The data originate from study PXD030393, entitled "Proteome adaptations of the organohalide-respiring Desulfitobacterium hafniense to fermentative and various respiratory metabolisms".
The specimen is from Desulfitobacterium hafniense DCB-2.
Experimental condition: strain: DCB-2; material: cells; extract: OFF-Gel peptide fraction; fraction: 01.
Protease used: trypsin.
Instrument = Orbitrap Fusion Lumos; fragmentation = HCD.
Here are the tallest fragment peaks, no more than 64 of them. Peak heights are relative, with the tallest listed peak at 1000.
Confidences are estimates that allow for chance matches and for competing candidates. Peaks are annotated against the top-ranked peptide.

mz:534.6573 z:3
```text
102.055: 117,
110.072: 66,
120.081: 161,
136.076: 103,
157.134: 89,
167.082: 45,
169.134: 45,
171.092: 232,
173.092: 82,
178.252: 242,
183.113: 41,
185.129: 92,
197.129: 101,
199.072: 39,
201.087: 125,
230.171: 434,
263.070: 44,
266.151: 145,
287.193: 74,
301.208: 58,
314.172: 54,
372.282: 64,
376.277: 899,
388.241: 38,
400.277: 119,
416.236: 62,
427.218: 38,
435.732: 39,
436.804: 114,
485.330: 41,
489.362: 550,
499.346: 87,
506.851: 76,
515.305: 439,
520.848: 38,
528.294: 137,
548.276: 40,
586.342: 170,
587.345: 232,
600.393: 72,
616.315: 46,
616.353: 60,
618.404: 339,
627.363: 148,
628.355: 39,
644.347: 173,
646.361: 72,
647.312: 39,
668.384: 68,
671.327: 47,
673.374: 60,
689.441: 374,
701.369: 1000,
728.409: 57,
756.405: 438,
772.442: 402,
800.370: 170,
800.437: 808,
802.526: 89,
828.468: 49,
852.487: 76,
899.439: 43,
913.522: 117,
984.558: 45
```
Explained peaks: y1 at 376.277; y2 at 489.362; y3 at 618.404; y4 at 689.441; y5 at 802.526; b1 at 287.193; b2 at 400.277; b3 at 515.305; b4 at 644.347; b5 at 701.369; b6 at 800.437; b7 at 913.522; b8 at 984.558; y3-H2O at 600.393; a2 at 372.282; a4 at 616.353; a5 at 673.374; a6 at 772.442; LA-CO internal at 157.134; AE-CO internal at 173.092; LA internal at 185.129; AE internal at 201.087; LAE internal at 314.172; imm. E at 102.055; cleaved tag at 230.171
Sequence: [TMT6plex]-GLDEGVLAEIK[TMT6plex]
Confidence: 0.99
Modified residues: a TMT 6/10/11-plex tag on the N-terminus and a TMT 6/10/11-plex tag on K11 | Elemental formula: C66[13C]8H126N14[15N]2O22 | Precursor error: +3.7 ppm | Backbone bonds with an ion: 10 of 10 | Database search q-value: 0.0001 | Source protein: N-acetylmuramoyl-L-alanine amidase (Dhaf_4484, B8FWI7) | Stretches of unproven order: none